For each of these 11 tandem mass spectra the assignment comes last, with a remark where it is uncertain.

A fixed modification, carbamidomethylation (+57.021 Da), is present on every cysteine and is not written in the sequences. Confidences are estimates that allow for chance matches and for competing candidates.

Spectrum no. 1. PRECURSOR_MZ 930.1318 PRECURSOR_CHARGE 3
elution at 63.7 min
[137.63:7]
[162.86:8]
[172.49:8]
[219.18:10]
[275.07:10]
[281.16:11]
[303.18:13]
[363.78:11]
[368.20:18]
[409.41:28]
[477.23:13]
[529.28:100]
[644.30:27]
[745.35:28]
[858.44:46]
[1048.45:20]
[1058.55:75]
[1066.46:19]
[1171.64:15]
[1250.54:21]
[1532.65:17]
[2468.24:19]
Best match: HPMVNDTPSSPSPAAQISLLTDPEQR
Confidence: 90%
Chemical formula: C118H190N34O42S; Monoisotopic mass: 2787.3498 Da; Intensity explained: 73%; Neutral mass: 2787.374 Da; Residues the ladder does not order: H1-S10, P11-S12, P13-Q16, S18-L19, P23-E24, Q25-R26
Peak assignments: 303.18 (y2), 368.20 (PAAQ internal), 529.28 (y4), 644.30 (y5), 745.35 (y6), 858.44 (y7), 1048.45 (b10-H2O), 1058.55 (y9), 1066.46 (b10), 1171.64 (y10), 1250.54 (b12)

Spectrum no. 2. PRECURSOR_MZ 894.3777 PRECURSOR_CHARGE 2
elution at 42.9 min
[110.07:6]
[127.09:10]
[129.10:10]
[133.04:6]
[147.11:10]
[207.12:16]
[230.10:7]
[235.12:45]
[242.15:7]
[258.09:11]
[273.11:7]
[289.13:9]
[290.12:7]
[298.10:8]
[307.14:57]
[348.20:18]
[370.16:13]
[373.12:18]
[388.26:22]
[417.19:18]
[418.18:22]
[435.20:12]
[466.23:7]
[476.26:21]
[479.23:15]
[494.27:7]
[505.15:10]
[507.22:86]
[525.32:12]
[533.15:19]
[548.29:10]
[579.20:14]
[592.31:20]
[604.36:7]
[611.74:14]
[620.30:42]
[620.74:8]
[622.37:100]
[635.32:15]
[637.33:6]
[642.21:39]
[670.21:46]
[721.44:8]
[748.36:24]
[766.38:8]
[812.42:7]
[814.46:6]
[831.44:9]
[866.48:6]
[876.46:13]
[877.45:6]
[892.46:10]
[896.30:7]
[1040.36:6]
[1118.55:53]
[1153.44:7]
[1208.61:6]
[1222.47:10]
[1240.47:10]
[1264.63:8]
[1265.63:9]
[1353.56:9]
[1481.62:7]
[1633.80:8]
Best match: PCDCHPEGSLSLQCK
Confidence: 99%
Chemical formula: C71H114N22O26S3; Monoisotopic mass: 1786.7437 Da; Intensity explained: 44%; Neutral mass: 1786.741 Da; Residues the ladder does not order: P1-C2, P6-E7, G8-S9
Peak assignments: 110.07 (imm H), 129.10 (y1-H2O), 133.04 (imm C(cam)), 147.11 (y1), 230.10 (a2), 258.09 (b2), 289.13 (y2-H2O), 290.12 (y2-NH3), 307.14 (y2), 373.12 (b3), 417.19 (y3-H2O), 418.18 (y3-NH3), 435.20 (y3), 505.15 (a4), 533.15 (b4), 548.29 (y4), 611.74 (b11-H2O²⁺), 620.74 (b11²⁺), 635.32 (y5), 642.21 (a5), 670.21 (b5), 892.46 (y8), 896.30 (b7), 1040.36 (b9), 1118.55 (y10), 1153.44 (b10), 1222.47 (b11-H2O), 1240.47 (b11), 1353.56 (b12), 1481.62 (b13)

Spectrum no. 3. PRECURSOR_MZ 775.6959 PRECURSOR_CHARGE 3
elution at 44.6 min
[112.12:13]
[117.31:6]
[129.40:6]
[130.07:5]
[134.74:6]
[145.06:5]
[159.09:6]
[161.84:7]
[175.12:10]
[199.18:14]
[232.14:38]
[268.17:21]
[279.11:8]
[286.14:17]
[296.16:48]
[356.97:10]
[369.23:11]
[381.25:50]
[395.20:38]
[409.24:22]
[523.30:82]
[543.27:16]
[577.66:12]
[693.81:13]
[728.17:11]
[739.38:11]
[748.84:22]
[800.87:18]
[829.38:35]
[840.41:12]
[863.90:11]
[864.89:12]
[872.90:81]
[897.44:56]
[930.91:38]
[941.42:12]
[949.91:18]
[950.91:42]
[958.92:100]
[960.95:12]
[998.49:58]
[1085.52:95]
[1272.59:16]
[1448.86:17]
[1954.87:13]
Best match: [-17.0265]-QALLGDSGSQNWSTGTTDKYGR
Confidence: 99%
Chemical formula: C98H149N29O37; Monoisotopic mass: 2324.0669 Da; Intensity explained: 75%; Neutral mass: 2324.066 Da; Residues the ladder does not order: Q1-L3, G5-D6, S9-W12, T17-D18
Peak assignments: 145.06 (SG internal), 159.09 (imm W), 175.12 (y1), 232.14 (y2), 268.17 (a3), 286.14 (LGD internal), 296.16 (b3), 381.25 (a4), 395.20 (y3), 409.24 (b4), 523.30 (y4), 543.27 (y10²⁺), 739.38 (y6), 748.84 (y13-NH3²⁺), 800.87 (y14²⁺), 829.38 (y15²⁺), 840.41 (y7), 863.90 (y16-H2O²⁺), 872.90 (y16²⁺), 897.44 (y8), 949.91 (y18-H2O²⁺), 958.92 (y18²⁺), 998.49 (y9), 1085.52 (y10)

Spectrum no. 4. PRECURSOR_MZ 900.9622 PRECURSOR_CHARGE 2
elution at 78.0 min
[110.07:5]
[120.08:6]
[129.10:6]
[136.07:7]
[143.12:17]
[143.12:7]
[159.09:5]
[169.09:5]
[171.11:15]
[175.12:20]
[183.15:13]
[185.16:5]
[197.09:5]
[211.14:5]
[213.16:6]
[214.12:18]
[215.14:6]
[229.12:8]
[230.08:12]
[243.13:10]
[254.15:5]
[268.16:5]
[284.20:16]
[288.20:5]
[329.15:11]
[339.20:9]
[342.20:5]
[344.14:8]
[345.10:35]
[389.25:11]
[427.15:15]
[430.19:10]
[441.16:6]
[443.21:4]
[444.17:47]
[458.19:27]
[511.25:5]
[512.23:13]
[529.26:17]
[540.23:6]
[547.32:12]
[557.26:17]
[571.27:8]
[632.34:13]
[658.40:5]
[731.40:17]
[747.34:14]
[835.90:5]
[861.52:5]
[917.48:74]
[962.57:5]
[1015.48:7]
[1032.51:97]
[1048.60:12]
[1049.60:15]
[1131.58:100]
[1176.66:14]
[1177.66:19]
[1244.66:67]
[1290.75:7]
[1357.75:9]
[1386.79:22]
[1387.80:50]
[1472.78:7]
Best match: VNDDIIVN[+0.9840]WVNETLR
Confidence: 99%
Chemical formula: C79H125N21O27; Monoisotopic mass: 1799.9054 Da; Intensity explained: 64%; Neutral mass: 1799.910 Da; Residues the ladder does not order: V1-N2, N11-E12
Peak assignments: 159.09 (imm W), 175.12 (y1), 197.09 (b2-NH3), 213.16 (IV internal), 214.12 (b2), 229.12 (DI internal), 230.08 (ND internal), 288.20 (y2), 329.15 (b3), 342.20 (DII internal), 344.14 (DDI internal), 345.10 (NDD internal), 389.25 (y3), 427.15 (b4-NH3), 444.17 (b4), 458.19 (NDDI internal), 529.26 (a5), 540.23 (b5-NH3), 557.26 (b5), 632.34 (y5), 731.40 (y6), 917.48 (y7), 1015.48 (y8-NH3), 1032.51 (y8), 1131.58 (y9), 1244.66 (y10), 1357.75 (y11), 1472.78 (y12)

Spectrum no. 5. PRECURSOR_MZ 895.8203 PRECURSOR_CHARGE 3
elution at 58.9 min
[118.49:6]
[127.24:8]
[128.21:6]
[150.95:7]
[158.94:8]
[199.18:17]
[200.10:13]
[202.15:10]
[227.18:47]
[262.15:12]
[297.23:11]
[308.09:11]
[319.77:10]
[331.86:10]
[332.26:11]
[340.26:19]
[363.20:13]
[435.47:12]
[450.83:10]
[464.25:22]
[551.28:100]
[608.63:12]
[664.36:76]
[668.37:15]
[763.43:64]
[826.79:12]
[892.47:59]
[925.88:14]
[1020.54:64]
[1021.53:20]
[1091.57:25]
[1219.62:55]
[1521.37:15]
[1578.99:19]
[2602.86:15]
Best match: LLLAQEVQLDQTLQAQEVLSTTSR selected as M+1
Confidence: 90%
Chemical formula: C115H198N32O41; Monoisotopic mass: 2683.4392 Da; Intensity explained: 71%; Neutral mass: 2684.439 Da (M+1 peak); Residues the ladder does not order: A4-L13, S23-R24
Peak assignments: 199.18 (a2), 200.10 (AQ internal), 227.18 (b2), 262.15 (y2), 340.26 (b3), 363.20 (y3), 464.25 (y4), 551.28 (y5), 664.36 (y6), 763.43 (y7), 892.47 (y8), 1020.54 (y9), 1091.57 (y10), 1219.62 (y11)

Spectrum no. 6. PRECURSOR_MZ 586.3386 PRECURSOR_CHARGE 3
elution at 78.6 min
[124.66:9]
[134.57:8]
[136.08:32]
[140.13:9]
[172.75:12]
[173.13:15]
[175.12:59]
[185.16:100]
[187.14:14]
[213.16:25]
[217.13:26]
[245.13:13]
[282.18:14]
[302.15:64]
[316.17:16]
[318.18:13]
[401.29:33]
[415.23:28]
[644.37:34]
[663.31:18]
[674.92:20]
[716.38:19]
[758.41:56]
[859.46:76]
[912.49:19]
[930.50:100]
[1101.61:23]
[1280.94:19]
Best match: LVSLPFGIATNQDLIR
Confidence: 90%
Chemical formula: C80H133N21O23; Monoisotopic mass: 1755.9883 Da; Intensity explained: 76%; Neutral mass: 1755.994 Da; Residues the ladder does not order: L1-V2, S3-I8, Q12-D13
Peak assignments: 175.12 (y1), 185.16 (a2), 213.16 (b2), 217.13 (PF-CO internal), 245.13 (PF internal), 282.18 (b3-H2O), 302.15 (PFG internal), 318.18 (FGI internal), 401.29 (y3), 415.23 (LPFG internal), 644.37 (y5), 758.41 (y6), 859.46 (y7), 912.49 (y8-H2O), 930.50 (y8)

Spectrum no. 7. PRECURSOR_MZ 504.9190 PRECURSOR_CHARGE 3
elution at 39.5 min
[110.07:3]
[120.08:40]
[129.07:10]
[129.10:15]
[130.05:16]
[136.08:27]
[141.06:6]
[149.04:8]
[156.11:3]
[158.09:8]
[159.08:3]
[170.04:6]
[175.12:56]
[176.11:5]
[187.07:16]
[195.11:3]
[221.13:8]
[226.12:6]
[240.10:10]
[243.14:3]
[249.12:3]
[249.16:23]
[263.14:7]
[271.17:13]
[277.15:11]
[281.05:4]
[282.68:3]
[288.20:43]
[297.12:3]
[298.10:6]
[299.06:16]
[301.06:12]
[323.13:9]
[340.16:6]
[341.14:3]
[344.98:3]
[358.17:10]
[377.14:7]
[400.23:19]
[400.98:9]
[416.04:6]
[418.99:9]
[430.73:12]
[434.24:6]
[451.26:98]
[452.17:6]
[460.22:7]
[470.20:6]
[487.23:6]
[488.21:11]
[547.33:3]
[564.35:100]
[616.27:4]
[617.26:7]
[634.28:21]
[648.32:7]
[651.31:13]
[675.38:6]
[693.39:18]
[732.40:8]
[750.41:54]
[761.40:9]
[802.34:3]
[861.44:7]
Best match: KNDFEQGELYLR selected as M+1
Confidence: 90%
Chemical formula: C67H102N18O22; Monoisotopic mass: 1510.7416 Da; Intensity explained: 72%; Neutral mass: 1511.735 Da (M+1 peak); Residues the ladder does not order: K1-N2, F4-E5
Peak assignments: 120.08 (imm F), 136.08 (imm Y), 158.09 (y1-NH3), 159.08 (GE-CO internal), 175.12 (y1), 187.07 (GE internal), 226.12 (b2-NH3), 243.14 (b2), 249.16 (LY-CO internal), 271.17 (y2-NH3), 277.15 (LY internal), 282.68 (y4²⁺), 288.20 (y2), 340.16 (b3-H2O), 341.14 (b3-NH3), 358.17 (b3), 377.14 (NDF internal), 430.73 (y7-H2O²⁺), 434.24 (y3-NH3), 451.26 (y3), 487.23 (b4-H2O), 488.21 (b4-NH3), 547.33 (y4-NH3), 564.35 (y4), 616.27 (b5-H2O), 617.26 (b5-NH3), 634.28 (b5), 675.38 (y5-H2O), 693.39 (y5), 732.40 (y6-H2O), 750.41 (y6), 861.44 (y7-NH3)

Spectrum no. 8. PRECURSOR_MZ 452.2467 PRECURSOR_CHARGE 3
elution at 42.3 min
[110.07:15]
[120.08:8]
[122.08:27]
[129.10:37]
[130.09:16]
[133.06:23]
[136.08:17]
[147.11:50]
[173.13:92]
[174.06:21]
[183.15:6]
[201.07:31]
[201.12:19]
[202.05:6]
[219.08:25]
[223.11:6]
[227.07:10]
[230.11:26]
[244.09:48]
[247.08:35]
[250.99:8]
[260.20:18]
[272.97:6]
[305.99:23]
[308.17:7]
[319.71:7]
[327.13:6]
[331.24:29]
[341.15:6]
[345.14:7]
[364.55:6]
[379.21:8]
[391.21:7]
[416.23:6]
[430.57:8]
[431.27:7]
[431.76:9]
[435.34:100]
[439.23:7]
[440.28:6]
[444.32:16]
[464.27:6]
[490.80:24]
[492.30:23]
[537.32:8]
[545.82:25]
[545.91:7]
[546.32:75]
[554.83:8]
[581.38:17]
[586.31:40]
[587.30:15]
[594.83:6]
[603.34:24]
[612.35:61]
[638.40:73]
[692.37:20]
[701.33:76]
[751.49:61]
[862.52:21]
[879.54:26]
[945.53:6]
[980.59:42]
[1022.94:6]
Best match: MDQTQLGHLALK
Confidence: 99%
Chemical formula: C58H99N17O18S; Monoisotopic mass: 1353.7075 Da; Intensity explained: 55%; Neutral mass: 1353.718 Da; Residues the ladder does not order: none
Peak assignments: 110.07 (imm H), 129.10 (y1-H2O), 130.09 (y1-NH3), 147.11 (y1), 219.08 (a2), 230.11 (QT internal), 244.09 (DQ internal), 247.08 (b2), 260.20 (y2), 308.17 (LGH internal), 319.71 (y6²⁺), 327.13 (DQT-H2O internal), 331.24 (y3), 345.14 (DQT internal), 379.21 (GHLA internal), 431.76 (y8-NH3²⁺), 440.28 (y8²⁺), 444.32 (y4), 490.80 (y9²⁺), 545.82 (y10-H2O²⁺), 546.32 (y10-NH3²⁺), 554.83 (y10²⁺), 581.38 (y5), 603.34 (y11-H2O²⁺), 612.35 (y11²⁺), 638.40 (y6), 751.49 (y7), 862.52 (y8-NH3), 879.54 (y8), 980.59 (y9)

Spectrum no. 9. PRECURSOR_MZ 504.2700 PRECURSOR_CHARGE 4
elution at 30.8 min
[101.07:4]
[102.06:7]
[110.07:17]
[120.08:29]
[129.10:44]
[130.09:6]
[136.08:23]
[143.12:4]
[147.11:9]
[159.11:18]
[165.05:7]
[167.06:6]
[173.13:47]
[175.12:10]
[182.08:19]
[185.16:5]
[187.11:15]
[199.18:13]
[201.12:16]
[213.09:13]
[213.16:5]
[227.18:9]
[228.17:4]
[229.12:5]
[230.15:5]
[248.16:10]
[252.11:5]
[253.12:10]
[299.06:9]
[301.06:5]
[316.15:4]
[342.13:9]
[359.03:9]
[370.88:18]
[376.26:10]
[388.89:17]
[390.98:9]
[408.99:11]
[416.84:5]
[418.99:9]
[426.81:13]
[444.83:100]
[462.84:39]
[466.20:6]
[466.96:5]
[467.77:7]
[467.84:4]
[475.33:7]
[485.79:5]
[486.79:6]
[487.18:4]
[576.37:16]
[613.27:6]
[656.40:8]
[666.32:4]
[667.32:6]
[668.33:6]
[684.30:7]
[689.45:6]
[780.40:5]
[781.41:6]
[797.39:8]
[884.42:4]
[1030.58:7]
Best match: VSLDVN[+0.9840]HFAPDELTVKTK
Confidence: 50%
Other contenders: VSLDVNHFAPDELTVKTK selected as M+1 [40%]
Neutral mass: 2013.051 Da
Peak assignments (best match): 102.06 (imm E), 110.07 (imm H), 120.08 (imm F), 129.10 (y1-H2O), 130.09 (y1-NH3), 147.11 (y1), 159.11 (y4³⁺), 187.11 (b2), 230.15 (y2-H2O), 248.16 (y2), 316.15 (SLD internal), 342.13 (PDE internal), 376.26 (y3), 475.33 (y4), 576.37 (y5), 689.45 (y6), 1030.58 (y9)

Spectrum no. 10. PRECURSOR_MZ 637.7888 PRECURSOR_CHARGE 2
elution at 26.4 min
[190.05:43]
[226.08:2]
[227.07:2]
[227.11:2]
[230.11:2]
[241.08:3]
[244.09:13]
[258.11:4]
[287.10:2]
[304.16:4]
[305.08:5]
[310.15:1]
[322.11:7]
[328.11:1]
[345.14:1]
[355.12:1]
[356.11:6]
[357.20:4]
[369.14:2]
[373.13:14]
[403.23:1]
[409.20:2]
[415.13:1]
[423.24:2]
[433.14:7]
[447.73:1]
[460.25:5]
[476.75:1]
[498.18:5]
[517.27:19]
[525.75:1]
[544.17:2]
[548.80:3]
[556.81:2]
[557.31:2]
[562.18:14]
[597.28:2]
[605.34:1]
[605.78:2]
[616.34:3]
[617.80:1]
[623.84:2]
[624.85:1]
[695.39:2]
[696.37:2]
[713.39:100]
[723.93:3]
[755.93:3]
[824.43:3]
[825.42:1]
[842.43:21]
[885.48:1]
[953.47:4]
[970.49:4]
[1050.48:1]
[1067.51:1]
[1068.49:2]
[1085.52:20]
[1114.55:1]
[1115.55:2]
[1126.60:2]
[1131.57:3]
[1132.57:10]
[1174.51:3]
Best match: [+42.0106]-M[+15.9949]DQEPVGGVER
Confidence: 99%
Chemical formula: C51H83N15O21S; Monoisotopic mass: 1273.5609 Da; Intensity explained: 80%; Neutral mass: 1273.563 Da; Residues the ladder does not order: E10-R11
Peak assignments: 190.05 (b1), 230.11 (QE-CO internal), 241.08 (b2-CH4SO), 244.09 (DQ internal), 258.11 (QE internal), 304.16 (y2), 305.08 (b2), 355.12 (DQE-H2O internal), 357.20 (y7²⁺), 369.14 (b3-CH4SO), 373.13 (DQE internal), 403.23 (y3), 415.13 (b3-H2O), 433.14 (b3), 460.25 (y4), 476.75 (y9-H2O²⁺), 498.18 (b4-CH4SO), 517.27 (y5), 544.17 (b4-H2O), 562.18 (b4), 616.34 (y6), 695.39 (y7-H2O), 696.37 (y7-NH3), 713.39 (y7), 824.43 (y8-H2O), 842.43 (y8), 953.47 (y9-NH3), 970.49 (y9), 1067.51 (y10-H2O), 1068.49 (y10-NH3), 1085.52 (y10)

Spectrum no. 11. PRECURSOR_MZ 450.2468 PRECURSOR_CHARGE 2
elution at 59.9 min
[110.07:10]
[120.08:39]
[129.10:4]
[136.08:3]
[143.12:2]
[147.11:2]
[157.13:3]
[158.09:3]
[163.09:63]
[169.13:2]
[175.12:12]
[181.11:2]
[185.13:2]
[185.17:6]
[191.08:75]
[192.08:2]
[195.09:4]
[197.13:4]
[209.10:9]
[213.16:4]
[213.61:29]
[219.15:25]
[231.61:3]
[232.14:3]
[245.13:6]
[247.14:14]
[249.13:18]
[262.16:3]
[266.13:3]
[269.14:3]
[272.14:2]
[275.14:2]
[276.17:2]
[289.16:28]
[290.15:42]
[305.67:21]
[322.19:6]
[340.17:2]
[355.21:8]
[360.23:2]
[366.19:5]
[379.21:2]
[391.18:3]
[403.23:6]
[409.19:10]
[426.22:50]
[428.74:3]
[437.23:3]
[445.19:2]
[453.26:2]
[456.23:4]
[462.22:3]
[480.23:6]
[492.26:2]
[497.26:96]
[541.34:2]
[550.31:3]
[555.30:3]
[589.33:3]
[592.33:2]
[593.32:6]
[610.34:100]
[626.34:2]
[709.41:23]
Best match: [+43.0058]-FVLAHGGR
Confidence: 99%
Chemical formula: C40H62N14O10; Monoisotopic mass: 898.4773 Da; Intensity explained: 85%; Neutral mass: 898.479 Da; Residues the ladder does not order: none
Peak assignments: 110.07 (imm H), 120.08 (imm F), 157.13 (LA-CO internal), 158.09 (y1-NH3), 163.09 (a1), 175.12 (y1), 181.11 (AH-CO internal), 185.13 (LA internal), 185.17 (VL-CO internal), 191.08 (b1), 195.09 (HG internal), 209.10 (AH internal), 213.16 (VL internal), 213.61 (y4²⁺), 232.14 (y2), 249.13 (y5²⁺), 262.16 (a2), 266.13 (AHG internal), 289.16 (y3), 290.15 (b2), 305.67 (y6²⁺), 322.19 (LAH internal), 355.21 (y7²⁺), 379.21 (LAHG internal), 403.23 (b3), 409.19 (y4-NH3), 426.22 (y4), 480.23 (y5-NH3), 497.26 (y5), 593.32 (b5-H2O), 610.34 (y6), 709.41 (y7)

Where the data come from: The sample is from Homo sapiens. The protease here was trypsin. The fragments were produced by HCD.